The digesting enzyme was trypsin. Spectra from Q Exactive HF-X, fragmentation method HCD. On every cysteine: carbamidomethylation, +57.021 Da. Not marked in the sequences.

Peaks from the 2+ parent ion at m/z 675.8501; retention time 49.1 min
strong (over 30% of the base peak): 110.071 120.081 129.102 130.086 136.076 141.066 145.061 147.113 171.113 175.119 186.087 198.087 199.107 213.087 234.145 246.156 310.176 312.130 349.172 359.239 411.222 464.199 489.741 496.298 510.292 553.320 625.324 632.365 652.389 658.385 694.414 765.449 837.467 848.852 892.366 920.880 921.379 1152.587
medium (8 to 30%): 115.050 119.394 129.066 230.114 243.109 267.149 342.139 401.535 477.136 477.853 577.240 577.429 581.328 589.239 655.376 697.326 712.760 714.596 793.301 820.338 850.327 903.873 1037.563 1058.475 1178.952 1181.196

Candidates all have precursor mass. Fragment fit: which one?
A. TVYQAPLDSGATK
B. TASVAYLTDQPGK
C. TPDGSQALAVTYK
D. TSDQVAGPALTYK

C (TPDGSQALAVTYK).

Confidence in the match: almost certain
Peak annotations:
- 129.102: y1-H2O
- 625.324: y12^2
- 136.076: immonium Y
- 1152.587: y11
- 147.113: y1
- 411.222: y3
- 765.449: y7
- 171.113: a2
- 199.107: b2
- 510.292: y4
- 310.176: y2
- 130.086: y1-NH3
- 694.414: y6
- 581.328: y5
- 1037.563: y10